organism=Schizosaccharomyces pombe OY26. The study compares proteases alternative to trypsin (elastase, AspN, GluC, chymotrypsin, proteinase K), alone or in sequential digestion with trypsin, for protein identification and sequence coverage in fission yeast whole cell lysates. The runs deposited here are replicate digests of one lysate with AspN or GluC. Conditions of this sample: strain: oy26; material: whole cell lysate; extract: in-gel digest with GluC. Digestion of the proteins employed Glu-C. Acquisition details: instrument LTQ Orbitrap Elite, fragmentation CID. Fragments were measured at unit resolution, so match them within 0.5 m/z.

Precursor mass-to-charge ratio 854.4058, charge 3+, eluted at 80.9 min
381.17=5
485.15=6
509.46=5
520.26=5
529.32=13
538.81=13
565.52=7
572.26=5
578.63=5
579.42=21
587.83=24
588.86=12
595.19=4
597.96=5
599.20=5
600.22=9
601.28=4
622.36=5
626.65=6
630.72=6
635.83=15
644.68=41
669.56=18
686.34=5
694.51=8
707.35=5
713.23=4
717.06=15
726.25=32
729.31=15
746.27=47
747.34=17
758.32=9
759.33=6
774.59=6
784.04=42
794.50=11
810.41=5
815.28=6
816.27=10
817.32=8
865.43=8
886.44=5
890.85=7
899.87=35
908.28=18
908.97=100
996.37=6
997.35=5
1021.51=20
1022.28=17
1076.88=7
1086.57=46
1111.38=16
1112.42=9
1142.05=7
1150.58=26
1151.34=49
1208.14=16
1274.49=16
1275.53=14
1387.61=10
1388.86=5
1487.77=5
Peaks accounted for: 520.26 = y4 | 746.27 = y6 +PE | 996.37 = y8 +YS | 1111.38 = y9 +D | 1274.49 = y10 +Y | 1387.61 = y11 +I | 794.50 = b7 | 587.83 = b11^2 | 644.68 = b12^2 +I | 726.25 = b13^2 +Y | 908.28 = b16^2 +DYS | 1021.51 = b18^2 +PE | 1150.58 = b20^2 +EE | 729.31 = y6-NH3 | 815.28 = y7-H2O | 816.27 = y7-NH3 | 717.06 = b13-H2O^2 | 774.59 = b14-H2O^2 | 635.83 = b12-NH3^2 or b12-H2O^2 | 899.87 = b16-H2O^2 or b16-NH3^2 | 747.34 = y6 isotope | 997.35 = y8 isotope | 1112.42 = y9 isotope | 1275.53 = y10 isotope
Putative peptide: HTQPTKTPAIVIYDYSPEEENE, 90%
Mods: none | Formula: C113H169N27O41 | Monoisotopic mass: 2560.1969 Da | Share of listed intensity explained: 45% | Bond coverage: 8 of 21 | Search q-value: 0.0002 | Protein match: Protein app1 (app1, Q9P7E8) | Position in protein: 722-743 | Organism: Schizosaccharomyces pombe | Neutral mass: 2560.196 Da | Order not fixed by the main ion series: H1-T7, P8-V11, Y15-S16, P17-E18, N21-E22